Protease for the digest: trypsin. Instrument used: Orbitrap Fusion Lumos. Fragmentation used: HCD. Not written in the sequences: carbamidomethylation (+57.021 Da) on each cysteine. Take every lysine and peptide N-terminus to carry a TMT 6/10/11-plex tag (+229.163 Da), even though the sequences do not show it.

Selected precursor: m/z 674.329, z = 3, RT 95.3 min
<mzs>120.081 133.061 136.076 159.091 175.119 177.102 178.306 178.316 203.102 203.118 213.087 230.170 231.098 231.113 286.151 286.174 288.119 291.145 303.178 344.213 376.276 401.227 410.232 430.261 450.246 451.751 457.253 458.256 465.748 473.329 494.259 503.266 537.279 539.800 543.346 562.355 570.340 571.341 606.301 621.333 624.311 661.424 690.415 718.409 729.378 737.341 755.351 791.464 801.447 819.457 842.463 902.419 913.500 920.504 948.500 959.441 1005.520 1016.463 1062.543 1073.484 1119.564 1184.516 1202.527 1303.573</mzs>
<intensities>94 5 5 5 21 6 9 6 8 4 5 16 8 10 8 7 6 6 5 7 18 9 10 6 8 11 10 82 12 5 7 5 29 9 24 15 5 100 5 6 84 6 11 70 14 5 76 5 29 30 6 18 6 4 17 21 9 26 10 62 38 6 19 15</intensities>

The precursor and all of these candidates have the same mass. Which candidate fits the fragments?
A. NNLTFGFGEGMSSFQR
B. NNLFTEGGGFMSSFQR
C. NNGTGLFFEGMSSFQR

B - NNLFTEGGGFMSSFQR. Matched b and y ions per candidate: 11 for A, 21 for B and 8 for C.

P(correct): 99%
Identified fragments:
175.12 y1
303.18 y2
450.25 y3
537.28 y4
624.31 y5
755.35 y6
902.42 y7
959.44 y8
1016.46 y9
1073.48 y10
1202.53 y11
1303.57 y12
344.21 b1
458.26 b2
571.34 b3
718.41 b4
819.46 b5
948.50 b6
1005.52 b7
1062.54 b8
1119.56 b9
286.15 y2-NH3
606.30 y5-H2O
737.34 y6-H2O
1184.52 y11-H2O
801.45 b5-H2O
430.26 a2
543.35 a3
690.42 a4
791.46 a5
920.50 a6
203.10 internal TE-CO
213.09 internal TE-H2O
231.10 internal TE
288.12 internal TEG
120.08 Imm-F
230.17 tag ion